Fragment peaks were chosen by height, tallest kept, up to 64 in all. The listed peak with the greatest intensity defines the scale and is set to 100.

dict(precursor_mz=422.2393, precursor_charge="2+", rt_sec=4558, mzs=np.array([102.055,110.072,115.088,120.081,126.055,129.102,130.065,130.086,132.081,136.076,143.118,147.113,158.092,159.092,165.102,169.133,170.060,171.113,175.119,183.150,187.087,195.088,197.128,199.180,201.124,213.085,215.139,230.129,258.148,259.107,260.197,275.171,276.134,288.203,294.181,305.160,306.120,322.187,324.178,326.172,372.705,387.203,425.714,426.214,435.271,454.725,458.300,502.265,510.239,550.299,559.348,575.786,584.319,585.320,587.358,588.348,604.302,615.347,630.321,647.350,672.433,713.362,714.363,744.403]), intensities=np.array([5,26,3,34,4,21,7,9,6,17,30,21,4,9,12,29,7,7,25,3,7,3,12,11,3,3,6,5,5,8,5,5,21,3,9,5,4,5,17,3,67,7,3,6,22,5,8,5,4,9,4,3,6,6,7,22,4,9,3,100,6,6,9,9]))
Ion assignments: 647.350 is y5+, 372.705 is y6++, 120.081 is immonium F, 169.133 is a2+, 175.119 is y1+, 435.271 is y3+, 324.178 is y5++, 197.128 is b2+, 744.403 is y6+, 550.299 is y4+, 294.181 is b3+, 322.187 is y2+, 305.160 is y2-NH3+, 158.092 is y1-NH3+, 630.321 is y5-NH3+, 213.085 is int(PD), 326.172 is int(PDL)
Potential peptides:
#1 VPPDLFR (confidence 99%)
Calculated mass: 842.4650 Da; Precursor error: -1.2 ppm; Explained intensity: 48%; Backbone bonds with an ion: 6 of 6; Stretches of unproven order: none

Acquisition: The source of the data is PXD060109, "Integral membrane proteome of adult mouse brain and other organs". Origin (species): Mus musculus. Sample details: genotype: wild type; material: heart; extract: integral membrane fraction (carbonate-extracted); time: adult. Digested with trypsin.